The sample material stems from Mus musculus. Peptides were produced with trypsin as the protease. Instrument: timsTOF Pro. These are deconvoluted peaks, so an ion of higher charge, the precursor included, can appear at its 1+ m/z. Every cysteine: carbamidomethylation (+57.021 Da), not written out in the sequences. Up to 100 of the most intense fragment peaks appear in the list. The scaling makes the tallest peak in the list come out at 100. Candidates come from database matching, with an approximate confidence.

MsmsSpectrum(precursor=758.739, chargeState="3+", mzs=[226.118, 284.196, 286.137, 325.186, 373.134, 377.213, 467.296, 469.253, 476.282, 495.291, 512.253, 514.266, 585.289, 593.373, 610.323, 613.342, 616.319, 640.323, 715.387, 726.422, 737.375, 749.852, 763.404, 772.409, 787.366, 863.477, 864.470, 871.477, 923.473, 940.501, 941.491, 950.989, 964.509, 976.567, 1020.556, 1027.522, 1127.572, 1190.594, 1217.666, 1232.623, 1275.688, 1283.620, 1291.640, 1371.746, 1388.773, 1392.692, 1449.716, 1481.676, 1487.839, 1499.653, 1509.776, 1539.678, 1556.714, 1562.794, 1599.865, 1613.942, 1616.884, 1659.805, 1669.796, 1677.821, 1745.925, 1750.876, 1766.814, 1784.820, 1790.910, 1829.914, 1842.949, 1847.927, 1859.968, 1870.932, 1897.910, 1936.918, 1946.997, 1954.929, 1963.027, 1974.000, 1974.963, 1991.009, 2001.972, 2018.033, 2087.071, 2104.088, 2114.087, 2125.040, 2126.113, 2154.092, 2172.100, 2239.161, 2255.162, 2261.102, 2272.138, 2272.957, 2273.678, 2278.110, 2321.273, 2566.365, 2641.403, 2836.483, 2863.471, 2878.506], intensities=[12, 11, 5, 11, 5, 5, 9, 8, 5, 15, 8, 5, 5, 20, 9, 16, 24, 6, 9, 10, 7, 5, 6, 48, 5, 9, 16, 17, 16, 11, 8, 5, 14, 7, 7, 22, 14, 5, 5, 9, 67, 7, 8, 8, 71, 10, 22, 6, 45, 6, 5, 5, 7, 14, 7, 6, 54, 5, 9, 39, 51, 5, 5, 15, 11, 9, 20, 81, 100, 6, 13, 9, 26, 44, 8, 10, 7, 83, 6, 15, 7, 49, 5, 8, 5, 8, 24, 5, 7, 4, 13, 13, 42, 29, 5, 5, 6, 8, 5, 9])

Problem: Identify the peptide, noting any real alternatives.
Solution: GILMNEEVLGNQIHLHVTTR
Confidence: 99%
Also possible: none in contention

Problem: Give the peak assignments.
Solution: y3 377.213, y4 476.282, y5 613.342, y6 726.422, y7 863.477, y8 976.567, y11 1275.688, y12 1388.773, y13 1487.839, y14 1616.884, y15 1745.925, y16 1859.968, y17 1991.009, y18 2104.088, b3 284.196, b7 787.366, y12-NH3 1371.746, y14-NH3 1599.865, y16-NH3 1842.949, y18-NH3 2087.071, b5-NH3 512.253, b17-H2O++ 940.501, NEE internal 373.134